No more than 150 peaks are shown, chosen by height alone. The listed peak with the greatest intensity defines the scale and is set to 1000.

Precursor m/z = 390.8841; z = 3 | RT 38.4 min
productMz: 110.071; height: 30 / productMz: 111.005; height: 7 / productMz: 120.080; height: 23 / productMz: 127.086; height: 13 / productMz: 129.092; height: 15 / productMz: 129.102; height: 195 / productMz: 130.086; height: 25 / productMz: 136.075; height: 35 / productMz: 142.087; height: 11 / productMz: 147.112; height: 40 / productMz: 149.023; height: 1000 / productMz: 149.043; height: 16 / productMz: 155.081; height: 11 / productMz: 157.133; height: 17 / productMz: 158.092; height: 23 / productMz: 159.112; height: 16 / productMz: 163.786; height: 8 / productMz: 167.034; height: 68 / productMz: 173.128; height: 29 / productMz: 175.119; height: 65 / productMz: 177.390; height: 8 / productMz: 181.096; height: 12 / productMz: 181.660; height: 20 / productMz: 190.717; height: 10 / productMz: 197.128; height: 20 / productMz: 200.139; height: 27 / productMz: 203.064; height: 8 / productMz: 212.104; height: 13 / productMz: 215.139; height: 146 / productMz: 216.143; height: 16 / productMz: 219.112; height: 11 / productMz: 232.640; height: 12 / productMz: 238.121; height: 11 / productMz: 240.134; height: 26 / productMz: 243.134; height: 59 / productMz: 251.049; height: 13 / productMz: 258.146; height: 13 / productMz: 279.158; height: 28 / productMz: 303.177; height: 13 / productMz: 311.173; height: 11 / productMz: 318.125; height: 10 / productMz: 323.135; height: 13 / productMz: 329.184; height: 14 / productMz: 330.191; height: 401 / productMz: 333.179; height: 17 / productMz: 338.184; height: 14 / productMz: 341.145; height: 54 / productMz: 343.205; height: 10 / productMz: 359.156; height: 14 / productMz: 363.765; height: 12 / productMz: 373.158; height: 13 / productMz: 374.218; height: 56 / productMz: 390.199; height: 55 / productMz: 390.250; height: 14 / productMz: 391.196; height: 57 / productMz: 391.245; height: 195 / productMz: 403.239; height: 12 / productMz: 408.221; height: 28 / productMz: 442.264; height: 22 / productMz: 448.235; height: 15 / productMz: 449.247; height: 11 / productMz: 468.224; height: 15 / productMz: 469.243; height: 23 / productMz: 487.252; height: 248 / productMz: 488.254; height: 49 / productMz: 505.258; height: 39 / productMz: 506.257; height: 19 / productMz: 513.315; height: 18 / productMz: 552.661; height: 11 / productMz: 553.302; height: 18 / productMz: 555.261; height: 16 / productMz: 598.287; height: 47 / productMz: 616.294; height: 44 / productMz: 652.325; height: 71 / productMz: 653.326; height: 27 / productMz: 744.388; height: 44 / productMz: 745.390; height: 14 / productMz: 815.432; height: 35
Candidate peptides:
1. LELAKEPGGEK (99%)
Calculated mass: 1169.6292 Da | Precursor error: +1.1 ppm | Explained intensity: 30% | Cleavages seen: 7 of 10 | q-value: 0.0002 | Protein's organism: Mycobacterium tuberculosis
Matched peaks:
487.252,y5+
129.102,y1-H2O+
215.139,a2+
243.134,b2+
341.145,internal-EPGG
488.254,y5+ 13C
598.287,y6-H2O+
616.294,y6+
744.388,y7+
147.112,y1+
815.432,y8+
408.221,y8++
130.086,y1-NH3+
469.243,y5-H2O+
442.264,internal-ELAK
333.179,y3+
216.143,a2+ 13C
329.184,internal-AKE
745.390,y7+ 13C
258.146,y2-H2O+
212.104,internal-PGG
311.173,internal-AKE-H2O

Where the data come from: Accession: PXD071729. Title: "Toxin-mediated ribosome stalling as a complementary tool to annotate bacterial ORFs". Derived from Mycobacterium tuberculosis H37Rv. Peptides were produced with trypsin as the protease. Data acquired on Orbitrap Eclipse.